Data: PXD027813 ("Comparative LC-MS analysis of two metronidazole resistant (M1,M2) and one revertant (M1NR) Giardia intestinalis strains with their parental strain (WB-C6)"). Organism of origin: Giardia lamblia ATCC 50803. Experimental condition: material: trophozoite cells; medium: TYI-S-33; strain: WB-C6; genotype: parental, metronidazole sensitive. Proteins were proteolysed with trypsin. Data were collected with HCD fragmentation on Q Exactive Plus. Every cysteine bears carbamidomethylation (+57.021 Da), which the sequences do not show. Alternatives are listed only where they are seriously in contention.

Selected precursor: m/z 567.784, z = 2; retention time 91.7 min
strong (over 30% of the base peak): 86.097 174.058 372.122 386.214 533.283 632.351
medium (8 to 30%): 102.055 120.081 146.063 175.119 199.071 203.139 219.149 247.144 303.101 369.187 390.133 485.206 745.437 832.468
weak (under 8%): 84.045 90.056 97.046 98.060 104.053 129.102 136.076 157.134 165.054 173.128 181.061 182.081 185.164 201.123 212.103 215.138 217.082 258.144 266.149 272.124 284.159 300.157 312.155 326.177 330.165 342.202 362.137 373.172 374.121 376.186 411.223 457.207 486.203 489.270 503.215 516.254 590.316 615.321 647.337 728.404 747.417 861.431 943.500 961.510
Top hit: [Acetyl]-MESIVFPNR - 0.99
Monoisotopic mass: 1133.5539 Da
Bonds covered: 7 of 8
From protein: Trophozoite antigen GTA-2 (GL50803_0015427, A0A644F2V1)
Taxon: Giardia intestinalis
Fragment annotation: Imm-E-H2O (84.045), Imm-L/I (86.097), Imm-E (102.055), Imm-M (104.053), Imm-F (120.081), a1 (146.063), SI-CO internal (173.128), b1 (174.058), y1 (175.119), ES-H2O internal (199.071), SI internal (201.123), PN internal (212.103), ES internal (217.082), VF-CO internal (219.149), VF internal (247.144), b2 (303.101), ESI-H2O internal (312.155), ESI internal (330.165), a3 (362.137), y3-NH3 (369.187), b3-H2O (372.122), y3 (386.214), b3 (390.133), b4-H2O (485.206), b4 (503.215), y4-NH3 (516.254), y4 (533.283), y5-NH3 (615.321), y5 (632.351), y6-NH3 (728.404), y6 (745.437), y7 (832.468), y8-H2O (943.500), y8 (961.510)